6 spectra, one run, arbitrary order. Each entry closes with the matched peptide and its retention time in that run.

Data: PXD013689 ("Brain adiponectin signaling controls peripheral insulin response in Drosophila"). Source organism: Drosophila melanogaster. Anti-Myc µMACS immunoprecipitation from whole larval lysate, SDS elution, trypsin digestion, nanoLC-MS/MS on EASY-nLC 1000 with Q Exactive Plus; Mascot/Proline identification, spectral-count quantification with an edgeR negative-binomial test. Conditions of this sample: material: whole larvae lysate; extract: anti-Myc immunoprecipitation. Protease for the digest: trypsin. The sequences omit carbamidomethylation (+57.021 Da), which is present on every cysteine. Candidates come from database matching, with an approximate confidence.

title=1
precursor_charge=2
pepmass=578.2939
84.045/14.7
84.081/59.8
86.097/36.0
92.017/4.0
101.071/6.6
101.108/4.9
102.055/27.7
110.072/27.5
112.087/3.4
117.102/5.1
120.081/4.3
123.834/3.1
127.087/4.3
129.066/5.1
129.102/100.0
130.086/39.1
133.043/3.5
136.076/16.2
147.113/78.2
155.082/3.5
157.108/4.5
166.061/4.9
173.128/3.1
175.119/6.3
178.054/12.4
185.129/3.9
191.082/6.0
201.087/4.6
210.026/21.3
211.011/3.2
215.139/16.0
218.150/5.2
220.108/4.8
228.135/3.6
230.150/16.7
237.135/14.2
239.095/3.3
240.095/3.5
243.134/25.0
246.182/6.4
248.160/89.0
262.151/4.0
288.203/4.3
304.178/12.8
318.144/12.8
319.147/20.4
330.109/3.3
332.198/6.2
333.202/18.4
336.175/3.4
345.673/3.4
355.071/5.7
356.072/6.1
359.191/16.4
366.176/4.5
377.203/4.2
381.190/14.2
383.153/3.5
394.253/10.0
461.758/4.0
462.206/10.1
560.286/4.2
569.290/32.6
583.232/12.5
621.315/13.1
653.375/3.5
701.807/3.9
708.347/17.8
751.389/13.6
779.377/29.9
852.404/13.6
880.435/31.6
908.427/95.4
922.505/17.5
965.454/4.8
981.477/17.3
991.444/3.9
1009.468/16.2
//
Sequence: RFPGYSAETK
Match confidence: 0.99
Ions assigned:
m/z 147.11: y1
m/z 248.16: y2
m/z 377.20: y3
m/z 852.40: y8
m/z 304.18: b2
m/z 621.32: b5
m/z 708.35: b6
m/z 779.38: b7
m/z 908.43: b8
m/z 1009.47: b9
m/z 129.10: y1-H2O
m/z 130.09: y1-NH3
m/z 230.15: y2-H2O
m/z 359.19: y3-H2O
m/z 981.48: y9-H2O
m/z 345.67: b6-H2O++
m/z 381.19: b7-H2O++
m/z 751.39: a7
m/z 880.44: a8
m/z 569.29: prec-H2O++
m/z 127.09: internal-PG-CO
m/z 155.08: internal-PG
m/z 201.09: internal-AE
m/z 318.14: internal-PGY
m/z 84.05: immonium E-H2O
m/z 84.08: immonium K-NH3
m/z 101.11: immonium K
m/z 102.06: immonium E
m/z 112.09: immonium R-NH3
m/z 120.08: immonium F
m/z 136.08: immonium Y
RT: 54.5 min

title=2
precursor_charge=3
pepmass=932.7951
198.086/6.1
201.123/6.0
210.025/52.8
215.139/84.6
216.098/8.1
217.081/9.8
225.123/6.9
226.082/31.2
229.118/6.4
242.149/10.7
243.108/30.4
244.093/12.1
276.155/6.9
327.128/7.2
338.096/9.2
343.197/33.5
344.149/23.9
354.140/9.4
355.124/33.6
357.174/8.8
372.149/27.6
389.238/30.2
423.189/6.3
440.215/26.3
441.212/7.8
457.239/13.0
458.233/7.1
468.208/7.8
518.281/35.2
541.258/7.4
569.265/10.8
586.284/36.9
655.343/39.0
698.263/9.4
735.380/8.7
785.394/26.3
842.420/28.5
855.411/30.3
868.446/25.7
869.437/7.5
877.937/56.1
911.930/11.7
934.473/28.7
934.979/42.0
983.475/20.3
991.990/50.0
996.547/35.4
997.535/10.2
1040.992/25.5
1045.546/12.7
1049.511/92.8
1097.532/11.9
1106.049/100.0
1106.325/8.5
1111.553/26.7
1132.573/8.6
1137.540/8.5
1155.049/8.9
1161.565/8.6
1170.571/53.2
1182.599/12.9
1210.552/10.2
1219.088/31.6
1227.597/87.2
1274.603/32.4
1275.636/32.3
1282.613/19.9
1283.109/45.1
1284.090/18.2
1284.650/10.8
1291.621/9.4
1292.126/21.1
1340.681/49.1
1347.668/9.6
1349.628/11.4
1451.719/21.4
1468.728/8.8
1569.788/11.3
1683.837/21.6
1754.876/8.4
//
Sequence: TLQNELDDLANTQGTADKNVHELEK
Match confidence: 0.99
Ions assigned:
m/z 276.16: y2
m/z 389.24: y3
m/z 518.28: y4
m/z 655.34: y5
m/z 868.45: y7
m/z 996.55: y8
m/z 1182.60: y10
m/z 1340.68: y12
m/z 1468.73: y13
m/z 1569.79: y14
m/z 785.39: y14++
m/z 1683.84: y15
m/z 842.42: y15++
m/z 1754.88: y16
m/z 877.94: y16++
m/z 934.47: y17++
m/z 991.99: y18++
m/z 1049.51: y19++
m/z 1106.05: y20++
m/z 1170.57: y21++
m/z 1291.62: y23++
m/z 215.14: b2
m/z 343.20: b3
m/z 457.24: b4
m/z 586.28: b5
m/z 1227.60: b11
m/z 1451.72: y13-NH3
m/z 869.44: y16-NH3++
m/z 983.48: y18-NH3++
m/z 1040.99: y19-NH3++
m/z 1097.53: y20-NH3++
m/z 1161.57: y21-H2O++
m/z 1219.09: y22-NH3++
m/z 1282.61: y23-H2O++
m/z 1283.11: y23-NH3++
m/z 440.22: b4-NH3
m/z 569.27: b5-NH3
m/z 1210.55: b11-NH3
m/z 198.09: internal-NT-H2O
m/z 201.12: internal-LD-CO
m/z 216.10: internal-NT
m/z 226.08: internal-NE-H2O
m/z 229.12: internal-LD
m/z 242.15: internal-LQ
m/z 243.11: internal-QN
m/z 244.09: internal-NE
m/z 354.14: internal-QNE-H2O
m/z 357.17: internal-NEL
m/z 372.15: internal-QNE
m/z 934.98: y17++ iso1
m/z 1292.13: y23++ iso1
RT: 122.9 min

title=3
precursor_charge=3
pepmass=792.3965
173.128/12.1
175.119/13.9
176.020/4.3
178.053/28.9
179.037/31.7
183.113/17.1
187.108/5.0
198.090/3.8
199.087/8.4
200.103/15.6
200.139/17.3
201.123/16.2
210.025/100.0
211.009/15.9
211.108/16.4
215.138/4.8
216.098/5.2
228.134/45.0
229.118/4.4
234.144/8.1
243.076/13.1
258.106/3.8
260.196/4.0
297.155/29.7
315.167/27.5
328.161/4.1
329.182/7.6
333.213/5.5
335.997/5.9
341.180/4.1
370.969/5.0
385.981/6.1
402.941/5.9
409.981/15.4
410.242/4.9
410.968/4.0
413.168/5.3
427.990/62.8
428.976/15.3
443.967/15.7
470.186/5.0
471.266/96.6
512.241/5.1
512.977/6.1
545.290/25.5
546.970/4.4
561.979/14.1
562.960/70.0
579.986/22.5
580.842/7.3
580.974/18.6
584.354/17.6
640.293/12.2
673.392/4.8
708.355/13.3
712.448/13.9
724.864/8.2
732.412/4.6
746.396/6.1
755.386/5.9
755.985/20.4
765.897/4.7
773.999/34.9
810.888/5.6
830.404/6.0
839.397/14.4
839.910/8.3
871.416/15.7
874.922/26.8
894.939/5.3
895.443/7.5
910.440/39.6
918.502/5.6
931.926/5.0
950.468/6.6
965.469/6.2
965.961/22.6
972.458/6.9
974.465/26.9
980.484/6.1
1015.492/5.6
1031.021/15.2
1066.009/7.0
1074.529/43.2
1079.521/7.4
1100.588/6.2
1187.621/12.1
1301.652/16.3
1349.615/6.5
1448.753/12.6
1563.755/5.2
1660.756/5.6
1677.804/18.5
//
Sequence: VQSIQAANDFNSCLDKIPAQR
Match confidence: 0.99
Ions assigned:
m/z 175.12: y1
m/z 471.27: y4
m/z 584.35: y5
m/z 712.45: y6
m/z 1100.59: y9
m/z 1187.62: y10
m/z 1301.65: y11
m/z 724.86: y12++
m/z 1563.76: y13
m/z 1677.80: y14
m/z 839.40: y14++
m/z 874.92: y15++
m/z 910.44: y16++
m/z 974.47: y17++
m/z 1031.02: y18++
m/z 228.13: b2
m/z 315.17: b3
m/z 1074.53: b10
m/z 1660.76: y14-NH3
m/z 830.40: y14-H2O++
m/z 965.47: y17-H2O++
m/z 965.96: y17-NH3++
m/z 1066.01: y19-NH3++
m/z 211.11: b2-NH3
m/z 297.16: b3-H2O
m/z 410.24: b4-H2O
m/z 200.14: a2
m/z 173.13: internal-SI-CO
m/z 183.11: internal-SI-H2O
m/z 200.10: internal-QA
m/z 201.12: internal-SI
m/z 216.10: internal-QS
m/z 229.12: internal-LD
m/z 329.18: internal-QSI
RT: 106.6 min

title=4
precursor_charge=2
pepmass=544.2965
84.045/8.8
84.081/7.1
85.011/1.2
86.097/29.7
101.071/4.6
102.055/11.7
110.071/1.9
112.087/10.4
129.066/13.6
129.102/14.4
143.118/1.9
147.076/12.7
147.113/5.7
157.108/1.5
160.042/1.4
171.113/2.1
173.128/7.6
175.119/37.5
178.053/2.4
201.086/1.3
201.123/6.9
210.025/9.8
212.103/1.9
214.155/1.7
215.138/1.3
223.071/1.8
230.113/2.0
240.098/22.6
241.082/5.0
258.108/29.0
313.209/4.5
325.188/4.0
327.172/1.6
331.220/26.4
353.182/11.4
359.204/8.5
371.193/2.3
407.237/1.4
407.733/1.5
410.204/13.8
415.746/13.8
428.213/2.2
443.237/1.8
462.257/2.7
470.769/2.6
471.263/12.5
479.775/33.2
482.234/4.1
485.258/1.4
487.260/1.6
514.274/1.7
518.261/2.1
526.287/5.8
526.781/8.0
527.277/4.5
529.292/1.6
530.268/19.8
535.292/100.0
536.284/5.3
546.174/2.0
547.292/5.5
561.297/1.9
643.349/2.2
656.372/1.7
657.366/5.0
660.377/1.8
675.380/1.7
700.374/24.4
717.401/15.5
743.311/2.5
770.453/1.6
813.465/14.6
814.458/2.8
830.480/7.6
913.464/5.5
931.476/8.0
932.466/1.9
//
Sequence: EQLGISERR
Match confidence: 0.99
Ions assigned:
m/z 175.12: y1
m/z 331.22: y2
m/z 547.29: y4
m/z 660.38: y5
m/z 717.40: y6
m/z 359.20: y6++
m/z 830.48: y7
m/z 415.75: y7++
m/z 479.78: y8++
m/z 258.11: b2
m/z 371.19: b3
m/z 428.21: b4
m/z 913.46: b8
m/z 157.11: y1-H2O
m/z 313.21: y2-H2O
m/z 443.24: y3-NH3
m/z 530.27: y4-NH3
m/z 643.35: y5-NH3
m/z 700.37: y6-NH3
m/z 813.47: y7-NH3
m/z 407.24: y7-NH3++
m/z 470.77: y8-H2O++
m/z 471.26: y8-NH3++
m/z 240.10: b2-H2O
m/z 241.08: b2-NH3
m/z 353.18: b3-H2O
m/z 410.20: b4-H2O
m/z 102.06: a1
m/z 230.11: a2
m/z 535.29: prec-H2O++
m/z 143.12: internal-LG-CO
m/z 171.11: internal-LG
m/z 173.13: internal-IS-CO
m/z 201.12: internal-IS
m/z 84.05: immonium E-H2O
m/z 86.10: immonium L/I
m/z 101.07: immonium Q
m/z 112.09: immonium R-NH3
RT: 44.2 min

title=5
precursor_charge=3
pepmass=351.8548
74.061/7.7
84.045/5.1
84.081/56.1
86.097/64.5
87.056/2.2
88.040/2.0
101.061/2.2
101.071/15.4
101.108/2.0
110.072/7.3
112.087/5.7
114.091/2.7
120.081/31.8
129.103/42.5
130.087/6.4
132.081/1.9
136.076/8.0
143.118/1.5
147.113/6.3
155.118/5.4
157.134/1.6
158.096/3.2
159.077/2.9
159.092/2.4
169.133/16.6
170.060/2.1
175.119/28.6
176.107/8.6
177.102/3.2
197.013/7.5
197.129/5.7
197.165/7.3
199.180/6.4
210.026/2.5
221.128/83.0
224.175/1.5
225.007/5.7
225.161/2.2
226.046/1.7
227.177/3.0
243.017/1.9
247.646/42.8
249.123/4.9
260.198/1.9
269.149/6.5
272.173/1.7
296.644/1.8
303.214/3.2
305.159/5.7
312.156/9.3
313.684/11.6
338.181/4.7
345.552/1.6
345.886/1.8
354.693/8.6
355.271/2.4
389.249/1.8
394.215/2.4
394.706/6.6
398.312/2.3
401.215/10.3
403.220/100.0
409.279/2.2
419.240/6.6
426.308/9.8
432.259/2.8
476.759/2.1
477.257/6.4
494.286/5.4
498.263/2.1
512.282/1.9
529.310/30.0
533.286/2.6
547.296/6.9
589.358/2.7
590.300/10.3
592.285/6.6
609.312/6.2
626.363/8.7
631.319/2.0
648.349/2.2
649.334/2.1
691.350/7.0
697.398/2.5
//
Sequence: TFPVDYRR
Match confidence: 0.99
Ions assigned:
m/z 175.12: y1
m/z 494.29: y3
m/z 247.65: y3++
m/z 609.31: y4
m/z 305.16: y4++
m/z 354.69: y5++
m/z 403.22: y6++
m/z 269.15: y6+++
m/z 476.76: y7++
m/z 249.12: b2
m/z 477.26: y3-NH3
m/z 592.29: y4-NH3
m/z 296.64: y4-NH3++
m/z 691.35: y5-NH3
m/z 394.22: y6-H2O++
m/z 394.71: y6-NH3++
m/z 74.06: a1
m/z 221.13: a2
m/z 169.13: internal-PV-CO
m/z 197.13: internal-PV
m/z 312.16: internal-PVD
m/z 631.32: internal-PVDYR
m/z 88.04: immonium D
m/z 112.09: immonium R-NH3
m/z 120.08: immonium F
m/z 136.08: immonium Y
RT: 66.2 min

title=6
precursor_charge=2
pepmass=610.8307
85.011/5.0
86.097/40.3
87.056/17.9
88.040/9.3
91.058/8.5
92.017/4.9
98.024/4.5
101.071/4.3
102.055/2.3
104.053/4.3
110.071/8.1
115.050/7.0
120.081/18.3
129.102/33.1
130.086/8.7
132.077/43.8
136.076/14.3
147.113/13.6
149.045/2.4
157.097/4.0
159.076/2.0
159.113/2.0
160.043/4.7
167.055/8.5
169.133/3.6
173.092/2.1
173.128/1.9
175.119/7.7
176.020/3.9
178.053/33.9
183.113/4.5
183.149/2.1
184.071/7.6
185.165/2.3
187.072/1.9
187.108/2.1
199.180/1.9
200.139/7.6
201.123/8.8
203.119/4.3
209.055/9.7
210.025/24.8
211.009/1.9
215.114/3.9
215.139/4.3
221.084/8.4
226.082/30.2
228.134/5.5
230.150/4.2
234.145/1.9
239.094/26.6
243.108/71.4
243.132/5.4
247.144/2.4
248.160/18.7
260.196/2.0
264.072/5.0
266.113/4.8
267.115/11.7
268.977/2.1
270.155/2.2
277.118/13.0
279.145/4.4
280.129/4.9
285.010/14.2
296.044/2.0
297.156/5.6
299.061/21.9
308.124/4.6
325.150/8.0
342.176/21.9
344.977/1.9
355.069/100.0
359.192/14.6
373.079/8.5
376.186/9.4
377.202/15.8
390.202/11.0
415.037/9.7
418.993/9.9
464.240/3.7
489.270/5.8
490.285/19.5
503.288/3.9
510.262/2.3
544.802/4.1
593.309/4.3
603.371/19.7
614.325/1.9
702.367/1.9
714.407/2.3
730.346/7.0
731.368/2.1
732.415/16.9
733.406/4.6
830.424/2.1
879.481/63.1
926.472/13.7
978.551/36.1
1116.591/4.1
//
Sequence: NQVFEIIETK
Match confidence: 0.99
Ions assigned:
m/z 147.11: y1
m/z 248.16: y2
m/z 377.20: y3
m/z 490.29: y4
m/z 603.37: y5
m/z 732.42: y6
m/z 879.48: y7
m/z 978.55: y8
m/z 243.11: b2
m/z 342.18: b3
m/z 731.37: b6
m/z 129.10: y1-H2O
m/z 130.09: y1-NH3
m/z 230.15: y2-H2O
m/z 359.19: y3-H2O
m/z 714.41: y6-H2O
m/z 544.80: y9-H2O++
m/z 226.08: b2-NH3
m/z 325.15: b3-NH3
m/z 87.06: a1
m/z 215.11: a2
m/z 200.14: internal-QV-CO
m/z 215.14: internal-EI-CO
m/z 228.13: internal-QV
m/z 243.13: internal-EI
m/z 247.14: internal-VF
m/z 277.12: internal-FE
m/z 376.19: internal-VFE
m/z 390.20: internal-FEI
m/z 489.27: internal-VFEI
m/z 503.29: internal-FEII
m/z 86.10: immonium L/I
m/z 101.07: immonium Q
m/z 102.06: immonium E
m/z 120.08: immonium F
RT: 106.8 min